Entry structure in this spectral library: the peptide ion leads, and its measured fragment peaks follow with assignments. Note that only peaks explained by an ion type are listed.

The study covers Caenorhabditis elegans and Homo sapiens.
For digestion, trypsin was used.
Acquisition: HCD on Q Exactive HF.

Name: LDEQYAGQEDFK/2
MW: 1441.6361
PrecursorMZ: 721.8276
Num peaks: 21
101.072 56 immonium Q
102.056 39 immonium E
120.082 53 immonium F
129.066 42 internal AG
129.103 92 y1-H2O
130.087 51 y1-NH3
136.076 92 immonium Y
147.113 84 y1
201.123 71 a2
217.082 36 internal DE-CO
229.117 100 b2
240.098 53 internal EQ-H2O
245.077 37 internal DE
258.109 41 internal EQ
294.182 74 y2
358.161 34 b3
373.135 38 internal DEQ
409.208 29 y3
538.251 26 y4
794.372 99 y7
957.431 90 y8
Reliability: secure

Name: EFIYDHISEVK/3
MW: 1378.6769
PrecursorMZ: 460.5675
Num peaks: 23
102.056 12 a1
110.072 28 immonium H
120.081 69 immonium F
129.103 44 y1-H2O
130.087 33 y1-NH3
136.076 100 immonium Y
147.113 56 y1
173.129 8 internal IS-CO
201.124 12 internal IS
246.181 32 y2
249.124 18 a2
251.150 6 internal HI
253.094 16 internal DH
356.703 27 y6^2
414.221 12 y7^2
416.157 17 internal YDH
462.257 18 y4
486.743 6 y8-H2O^2
495.749 22 y8^2
529.242 9 internal IYDH
575.341 14 y5
712.399 8 y6
827.434 8 y7
Reliability: secure

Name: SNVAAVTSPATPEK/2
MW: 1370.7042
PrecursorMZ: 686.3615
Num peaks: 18
102.056 11 immonium E
129.103 27 y1-H2O
130.087 18 y1-NH3
147.113 43 y1
171.113 11 internal VA
202.083 100 b2
242.149 11 internal VAA
301.151 36 b3
372.189 10 b4
373.209 48 y3
443.224 13 b5
474.256 8 y4
642.346 27 y6
729.381 13 y7
830.432 22 y8
929.495 15 y9
1000.535 17 y10
1071.567 18 y11
Reliability: secure